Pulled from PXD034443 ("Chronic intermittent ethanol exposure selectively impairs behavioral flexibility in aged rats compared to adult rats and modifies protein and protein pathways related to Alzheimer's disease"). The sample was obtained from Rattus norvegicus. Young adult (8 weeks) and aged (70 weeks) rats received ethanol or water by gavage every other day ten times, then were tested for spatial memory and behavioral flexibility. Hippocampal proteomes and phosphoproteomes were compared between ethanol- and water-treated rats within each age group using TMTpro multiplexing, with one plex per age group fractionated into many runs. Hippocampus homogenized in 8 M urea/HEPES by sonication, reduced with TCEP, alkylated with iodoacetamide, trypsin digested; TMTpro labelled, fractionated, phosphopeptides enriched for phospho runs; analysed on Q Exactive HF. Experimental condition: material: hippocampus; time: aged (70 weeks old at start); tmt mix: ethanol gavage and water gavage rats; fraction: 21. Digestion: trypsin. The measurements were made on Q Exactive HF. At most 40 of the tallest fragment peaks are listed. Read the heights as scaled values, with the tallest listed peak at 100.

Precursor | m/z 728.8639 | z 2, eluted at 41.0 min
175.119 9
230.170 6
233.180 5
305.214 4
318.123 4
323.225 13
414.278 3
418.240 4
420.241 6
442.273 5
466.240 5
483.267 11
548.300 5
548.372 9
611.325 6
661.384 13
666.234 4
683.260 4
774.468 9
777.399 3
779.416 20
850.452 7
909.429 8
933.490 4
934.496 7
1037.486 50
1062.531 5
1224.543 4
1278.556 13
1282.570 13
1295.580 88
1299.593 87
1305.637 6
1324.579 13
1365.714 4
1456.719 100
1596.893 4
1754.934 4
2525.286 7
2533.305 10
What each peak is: y1 +R = 175.119 | y5 = 683.260 | y7 +LI = 909.429 | y9 +GA = 1037.486 | b1 +(tmtpro)-D = 420.241 | b3 +GA = 548.300 | b4 +L = 661.384 | b5 +I = 774.468 | b6 +C(cam) = 934.496 | y2-NH3 = 318.123 | y5-NH3 = 666.234 | p = 1456.719 | intact tag = 305.214
Putative IDs: {"(tmtpro)-DGALIC(cam)TSC(cam)R": "99%"}
Modifications: a TMTpro tag on the N-terminus, carbamidomethylation on C6 and carbamidomethylation on C9
Molecular formula: C52[13C]7H102N16[15N]2O20S2
Precursor error: -0.2 ppm
Share of listed intensity explained: 38%
Organism: Rattus norvegicus
Observed mass: 1455.713 Da
Residues the ladder does not order: G2-A3, T7-C9